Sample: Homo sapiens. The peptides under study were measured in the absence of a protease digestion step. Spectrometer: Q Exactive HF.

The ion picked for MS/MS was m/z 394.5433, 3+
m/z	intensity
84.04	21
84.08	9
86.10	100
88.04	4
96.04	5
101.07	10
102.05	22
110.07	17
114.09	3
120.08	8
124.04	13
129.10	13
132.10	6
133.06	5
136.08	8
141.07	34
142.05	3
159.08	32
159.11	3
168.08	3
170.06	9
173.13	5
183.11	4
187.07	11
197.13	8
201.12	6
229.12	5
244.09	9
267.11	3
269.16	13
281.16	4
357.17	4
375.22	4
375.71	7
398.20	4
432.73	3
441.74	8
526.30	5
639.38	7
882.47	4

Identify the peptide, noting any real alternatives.
GELDQLKEHL - 0.99

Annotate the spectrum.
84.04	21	Imm-E-18
84.08	9	Imm-K-17
86.10	100	Imm-L/I
88.04	4	Imm-D
96.04	5	none
101.07	10	Imm-Q
102.05	22	Imm-E
110.07	17	Imm-H
114.09	3	y(1)-18
120.08	8	none
124.04	13	none
129.10	13	none
132.10	6	y(1)
133.06	5	none
136.08	8	none
141.07	34	none
142.05	3	none
159.08	32	a(2)
159.11	3	none
168.08	3	none
170.06	9	none
173.13	5	none
183.11	4	none
187.07	11	b(2)
197.13	8	none
201.12	6	int. LD-28
229.12	5	int. LD
244.09	9	int. DQ
267.11	3	int. EH
269.16	13	y(2)
281.16	4	none
357.17	4	int. LDQ
375.22	4	y(6)-18^2+
375.71	7	y(6)-17^2+
398.20	4	y(3)
432.73	3	y(7)-18^2+
441.74	8	y(7)^2+
526.30	5	y(4)
639.38	7	y(5)
882.47	4	y(7)

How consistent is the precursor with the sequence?
The error is -0.6 ppm, given a calculated m/z of 394.5435.

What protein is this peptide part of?
DNA-binding protein RFXANK (RFXANK, O14593), residues 101 to 110.

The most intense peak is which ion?
What appears at m/z 86.10 is Imm-L/I, namely the immonium ion of leucine or isoleucine.

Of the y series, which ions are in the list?
y1, y2, y3, y4, y5 and y7.